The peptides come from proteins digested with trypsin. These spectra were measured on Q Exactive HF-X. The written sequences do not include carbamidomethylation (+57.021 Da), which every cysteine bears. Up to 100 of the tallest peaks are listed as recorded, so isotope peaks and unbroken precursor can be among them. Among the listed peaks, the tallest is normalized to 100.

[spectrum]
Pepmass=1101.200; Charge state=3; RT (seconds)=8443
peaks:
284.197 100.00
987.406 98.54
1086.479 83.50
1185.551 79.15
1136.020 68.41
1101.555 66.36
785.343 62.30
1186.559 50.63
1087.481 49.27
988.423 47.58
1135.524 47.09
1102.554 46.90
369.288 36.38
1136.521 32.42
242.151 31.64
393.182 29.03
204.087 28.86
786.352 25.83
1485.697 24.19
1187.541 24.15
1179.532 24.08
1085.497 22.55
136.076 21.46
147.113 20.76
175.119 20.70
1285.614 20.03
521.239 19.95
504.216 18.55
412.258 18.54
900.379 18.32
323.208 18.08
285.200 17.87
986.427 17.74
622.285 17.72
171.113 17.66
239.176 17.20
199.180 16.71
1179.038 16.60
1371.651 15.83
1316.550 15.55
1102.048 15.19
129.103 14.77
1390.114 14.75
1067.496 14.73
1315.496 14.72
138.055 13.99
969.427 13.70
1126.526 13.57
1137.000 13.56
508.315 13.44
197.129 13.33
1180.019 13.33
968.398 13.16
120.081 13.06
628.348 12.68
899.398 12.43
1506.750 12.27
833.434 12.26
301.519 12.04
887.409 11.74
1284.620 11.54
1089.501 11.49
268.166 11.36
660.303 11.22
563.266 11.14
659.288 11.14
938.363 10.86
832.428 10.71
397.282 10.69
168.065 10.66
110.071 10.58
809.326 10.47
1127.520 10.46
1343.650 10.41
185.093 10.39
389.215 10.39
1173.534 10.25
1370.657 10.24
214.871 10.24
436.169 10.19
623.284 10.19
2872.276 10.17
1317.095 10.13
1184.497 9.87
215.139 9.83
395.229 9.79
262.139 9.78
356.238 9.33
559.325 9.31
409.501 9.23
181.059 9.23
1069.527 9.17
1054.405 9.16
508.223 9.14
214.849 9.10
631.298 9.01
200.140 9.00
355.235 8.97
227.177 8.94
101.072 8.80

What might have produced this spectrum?
IGLIQFCISPPKTDMDNSVVVSDYTQMDK 0.99

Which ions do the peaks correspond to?
147.113 -> y1 | 262.139 -> y2 | 393.182 -> y3 | 521.239 -> y4 | 622.285 -> y5 | 785.343 -> y6 | 900.379 -> y7 | 987.406 -> y8 | 1086.479 -> y9 | 1185.551 -> y10 | 1284.620 -> y11 | 1371.651 -> y12 | 1485.697 -> y13 | 1135.524 -> y20(2+) | 1179.038 -> y21(2+) | 171.113 -> b2 | 284.197 -> b3 | 397.282 -> b4 | 832.428 -> b7 | 129.103 -> y1-H2O | 504.216 -> y4-NH3 | 1126.526 -> y20-H2O(2+) | 508.315 -> b5-NH3 | 369.288 -> a4 | 185.093 -> int. SP | 199.180 -> int. LI-CO | 227.177 -> int. LI | 242.151 -> int. IQ | 323.208 -> int. PPK | 355.235 -> int. LIQ | 395.229 -> int. ISPP | 412.258 -> int. GLIQ | 436.169 -> int. QFC | 508.223 -> int. FCIS | 101.072 -> immonium Q | 120.081 -> immonium F | 136.076 -> immonium Y | 285.200 -> b3 M+1 | 623.284 -> y5 M+1 | 786.352 -> y6 M+1 | 1087.481 -> y9 M+1 | 1136.020 -> y20(2+) M+1 | 1136.521 -> y20(2+) M+2 | 1179.532 -> y21(2+) M+1 | 1186.559 -> y10 M+1

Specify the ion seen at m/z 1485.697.
The identity of the m/z 1485.697 peak is y13: the last 13 residues (NSVVVSDYTQMDK), charge 1+.